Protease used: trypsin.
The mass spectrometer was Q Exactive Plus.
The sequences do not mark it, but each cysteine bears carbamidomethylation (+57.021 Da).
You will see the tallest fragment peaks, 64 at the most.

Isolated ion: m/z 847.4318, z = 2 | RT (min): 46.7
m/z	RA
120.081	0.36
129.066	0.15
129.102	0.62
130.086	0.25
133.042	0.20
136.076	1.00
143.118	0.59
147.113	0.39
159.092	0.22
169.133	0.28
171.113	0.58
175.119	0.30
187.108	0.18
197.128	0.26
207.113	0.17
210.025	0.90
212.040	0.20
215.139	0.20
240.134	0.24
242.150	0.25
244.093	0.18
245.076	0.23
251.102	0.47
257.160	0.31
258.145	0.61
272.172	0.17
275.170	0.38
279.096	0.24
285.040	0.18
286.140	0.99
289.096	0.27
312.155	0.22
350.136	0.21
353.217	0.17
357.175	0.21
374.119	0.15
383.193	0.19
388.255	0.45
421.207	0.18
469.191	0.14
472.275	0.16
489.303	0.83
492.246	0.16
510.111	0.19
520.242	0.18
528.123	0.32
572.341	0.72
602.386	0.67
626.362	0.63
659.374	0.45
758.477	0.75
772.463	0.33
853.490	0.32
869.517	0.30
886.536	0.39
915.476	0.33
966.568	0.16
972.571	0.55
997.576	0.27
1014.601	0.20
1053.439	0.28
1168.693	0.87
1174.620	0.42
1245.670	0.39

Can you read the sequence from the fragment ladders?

With m/z 847.4318 and charge 2+, the precursor has a neutral mass of 1692.849 Da.

The y ions, taken from the C-terminus, build up from water plus a proton (19.018):
y1 147.113: +128.095 = K
y2 275.170: +128.057 = Q
y3 388.255: +113.085 = L/I
y4 489.303: +101.048 = T
y5 602.386: +113.083 = L/I
y ion 758.477: +156.091 = a gap that fits R, or G + V (order open)
y ion 886.536: +128.059 = Q
y ion 1014.601: +128.065 = Q
y ion 1174.620: +160.019 = C(+57.02)
y ion 1245.670: +71.050 = A
From the last y ion to the whole peptide (MH+): 448.19 = a gap (residues unknown)

Beginning at a proton (1.007), read the b ions from the N-terminus:
b2 171.113: +170.106 = a gap that fits A + V, or G + L/I (order open)
b3 286.140: +115.027 = D
b5 520.242: +234.102 = a gap that fits A + Y, or F + S, or H + P (order open)

Between the cleavages of b 286.140 and y 1245.670, by the precursor mass: 163.05 = Y

That gives <170.106>DYACQQ<156.091>LTLQK; these steps do not settle the rest. Leu and Ile weigh the same, so both are written L.

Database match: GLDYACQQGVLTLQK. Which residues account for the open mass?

GL weighs 170.106, for the gap of 170.106.
GV weighs 156.090, for the gap of 156.091.
Its calculated mass is 1692.851 Da, and the precursor gives 1692.849.

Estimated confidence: 99%
What each peak is: y1 at 147.113, y2 at 275.170, y3 at 388.255, y4 at 489.303, y5 at 602.386, y7 at 758.477, y8 at 886.536, y9 at 1014.601, y10 at 1174.620, y11 at 1245.670, b2 at 171.113, b3 at 286.140, b5 at 520.242, y1-H2O at 129.102, y1-NH3 at 130.086, y2-H2O at 257.160, y4-NH3 at 472.275, y9-NH3 at 997.576, a2 at 143.118, a3 at 258.145, a5 at 492.246, int. LT-H2O at 197.128, int. LT at 215.139, int. LQ at 242.150, int. DY-CO at 251.102, int. DY at 279.096, int. CQ at 289.096, int. DYA at 350.136, imm(C(cam)) at 133.042, imm(Y) at 136.076